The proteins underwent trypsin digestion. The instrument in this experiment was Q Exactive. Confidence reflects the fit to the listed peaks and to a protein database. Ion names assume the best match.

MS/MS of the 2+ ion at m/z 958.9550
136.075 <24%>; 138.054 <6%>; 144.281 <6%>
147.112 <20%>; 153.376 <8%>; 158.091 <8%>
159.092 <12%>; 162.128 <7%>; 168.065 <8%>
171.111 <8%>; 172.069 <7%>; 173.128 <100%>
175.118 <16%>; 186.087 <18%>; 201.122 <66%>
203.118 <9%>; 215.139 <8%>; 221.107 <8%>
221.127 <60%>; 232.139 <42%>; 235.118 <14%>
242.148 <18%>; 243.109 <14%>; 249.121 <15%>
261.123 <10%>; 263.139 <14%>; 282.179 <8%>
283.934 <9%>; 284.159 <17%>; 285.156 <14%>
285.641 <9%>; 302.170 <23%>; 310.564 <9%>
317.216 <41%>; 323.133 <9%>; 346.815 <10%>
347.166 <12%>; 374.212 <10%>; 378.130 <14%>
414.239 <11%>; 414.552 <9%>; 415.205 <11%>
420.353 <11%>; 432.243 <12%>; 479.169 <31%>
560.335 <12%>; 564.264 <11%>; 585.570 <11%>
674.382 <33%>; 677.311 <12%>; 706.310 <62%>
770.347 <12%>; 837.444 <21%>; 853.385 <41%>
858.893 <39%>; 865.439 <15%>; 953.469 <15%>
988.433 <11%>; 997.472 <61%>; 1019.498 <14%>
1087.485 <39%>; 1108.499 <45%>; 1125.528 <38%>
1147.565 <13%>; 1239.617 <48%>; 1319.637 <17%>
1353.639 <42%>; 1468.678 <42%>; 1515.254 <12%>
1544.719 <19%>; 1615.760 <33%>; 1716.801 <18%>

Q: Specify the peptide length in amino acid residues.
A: Length: 16 residues.

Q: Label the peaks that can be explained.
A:
147.112 → y1
317.216 → y3
432.243 → y4
560.335 → y5
674.382 → y6
837.444 → y7
997.472 → y8
1125.528 → y9
1353.639 → y11
1468.678 → y12
858.893 → y14^2
201.122 → b2
302.170 → b3
564.264 → b5
1108.499 → y9-NH3
284.159 → b3-H2O
173.128 → a2
171.111 → internal-GI
215.139 → internal-IT
221.127 → internal-TF-CO
242.148 → internal-LQ
249.121 → internal-TF
378.130 → internal-FDD
136.075 → immonium Y

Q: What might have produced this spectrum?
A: SITFDDLQC[Carbamidomethyl]YNKDGIK
Confidence: 0.99
Next best: none

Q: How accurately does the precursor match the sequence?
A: A theoretical m/z of 958.9566 puts the error at -1.6 ppm.

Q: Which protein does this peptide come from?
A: Band 7 domain-containing protein (MEDL_65085, A0A8S3V649), residues 80 to 95 (other genes whose proteins hold it: 1).

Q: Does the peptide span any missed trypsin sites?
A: Missed cleavage count: 1; located after K12.

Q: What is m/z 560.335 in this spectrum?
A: Assignment for m/z 560.335: y5, i.e. the last 5 residues (KDGIK), charge 1+.